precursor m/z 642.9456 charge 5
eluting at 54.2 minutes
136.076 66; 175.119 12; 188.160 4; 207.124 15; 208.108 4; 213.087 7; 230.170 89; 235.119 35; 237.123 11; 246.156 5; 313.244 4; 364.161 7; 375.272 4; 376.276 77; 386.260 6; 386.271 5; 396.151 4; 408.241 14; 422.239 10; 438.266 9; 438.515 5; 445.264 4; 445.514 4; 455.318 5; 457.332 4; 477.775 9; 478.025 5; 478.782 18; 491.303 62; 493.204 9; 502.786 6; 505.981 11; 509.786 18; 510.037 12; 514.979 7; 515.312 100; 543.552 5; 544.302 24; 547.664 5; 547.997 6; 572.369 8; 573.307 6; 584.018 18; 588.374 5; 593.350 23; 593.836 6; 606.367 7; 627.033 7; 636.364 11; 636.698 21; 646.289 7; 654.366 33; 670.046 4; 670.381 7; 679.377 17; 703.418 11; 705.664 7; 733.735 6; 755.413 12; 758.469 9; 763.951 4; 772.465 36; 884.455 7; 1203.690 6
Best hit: (+229.16)-RPTC(+57.02)VIMVK(+229.16)PHEEYQETYDK(+229.16), 99%
Mods: a TMT 6/10/11-plex tag on the N-terminus, carbamidomethylation on C4, a TMT 6/10/11-plex tag on K9 and a TMT 6/10/11-plex tag on K20 | Elemental formula: C134[13C]12H231N32[15N]3O41S2 | Mass error: +2.9 ppm | Bonds covered: 16 of 19 | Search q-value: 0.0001 | Protein match: H/ACA ribonucleoprotein complex subunit 2 (Nhp2, Q9CRB2) | Location: 122-141 | Precursor neutral mass: 3209.692 Da
Ions assigned: 136.076 -> immonium Y, 207.124 -> internal PH-CO, 230.170 -> cleaved tag, 235.119 -> internal PH, 246.156 -> y2 2+, 364.161 -> internal PHE, 376.276 -> y1, 386.271 -> b1, 396.151 -> internal HEE, 422.239 -> b5 2+, 455.318 -> internal K(+229.16)P, 457.332 -> internal VK(+229.16), 478.782 -> b6 2+, 491.303 -> y2, 493.204 -> internal PHEE, 515.312 -> b9 3+, 544.302 -> b7 2+, 547.664 -> b10 3+, 547.997 -> b10 3+ 13C, 588.374 -> internal MVK(+229.16), 593.350 -> b11 3+, 593.836 -> b8 2+, 636.364 -> b12 3+, 636.698 -> b12 3+ 13C, 654.366 -> y3, 679.377 -> b13 3+, 733.735 -> b14 3+, 755.413 -> y4, 763.951 -> b9-NH3 2+, 772.465 -> b9 2+, 884.455 -> y5

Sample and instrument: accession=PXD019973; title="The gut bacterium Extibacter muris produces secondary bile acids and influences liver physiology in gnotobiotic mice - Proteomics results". In terms of species, the sample is from Mus musculus. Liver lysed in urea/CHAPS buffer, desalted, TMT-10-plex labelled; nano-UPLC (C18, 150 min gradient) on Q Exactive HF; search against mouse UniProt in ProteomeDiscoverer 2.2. Sample conditions: material: liver. The protein sample was treated with trypsin for digestion. MS used: Q Exactive HF.